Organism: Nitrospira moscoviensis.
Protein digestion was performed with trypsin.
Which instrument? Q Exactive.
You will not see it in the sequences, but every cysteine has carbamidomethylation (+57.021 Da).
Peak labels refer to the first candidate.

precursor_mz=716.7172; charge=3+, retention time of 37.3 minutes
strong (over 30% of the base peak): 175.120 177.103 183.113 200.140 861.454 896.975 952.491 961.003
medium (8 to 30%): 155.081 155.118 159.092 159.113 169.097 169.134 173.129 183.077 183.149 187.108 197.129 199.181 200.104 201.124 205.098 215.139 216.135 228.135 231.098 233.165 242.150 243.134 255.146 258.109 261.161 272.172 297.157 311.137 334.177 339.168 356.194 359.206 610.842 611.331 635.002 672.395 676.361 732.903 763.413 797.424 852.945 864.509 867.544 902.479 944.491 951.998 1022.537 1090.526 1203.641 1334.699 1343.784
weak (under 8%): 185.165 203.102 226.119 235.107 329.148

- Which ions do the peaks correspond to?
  [(175.120, "y1+ +R"), (272.172, "y2+ +P"), (359.206, "y3+ +S"), (763.413, "y6+ +QYL"), (610.842, "y10++"), (676.361, "y11++ +M"), (732.903, "y12++ +L"), (861.454, "y14++ +QE"), (896.975, "y15++ +A"), (961.003, "y16++ +Q"), (228.135, "b2+ +NL"), (356.194, "b3+ +Q"), (797.424, "b7+"), (255.146, "y2-NH3+"), (902.479, "y7-NH3+"), (1203.641, "y10-NH3+"), (1334.699, "y11-NH3+"), (852.945, "y14-NH3++"), (951.998, "y16-H2O++"), (952.491, "y16-NH3++"), (339.168, "b3-NH3+"), (200.140, "a2+"), (173.129, "SL-CO internal"), (183.113, "SL-H2O internal"), (200.104, "QA internal"), (201.124, "SL internal"), (215.139, "EL-CO internal"), (242.150, "LQ internal"), (243.134, "EL internal"), (258.109, "QE internal"), (311.137, "AQE-H2O internal"), (329.148, "AQE internal")]

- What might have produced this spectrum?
  #1 NLQAQELMTSLRQYLSPR, probability 99%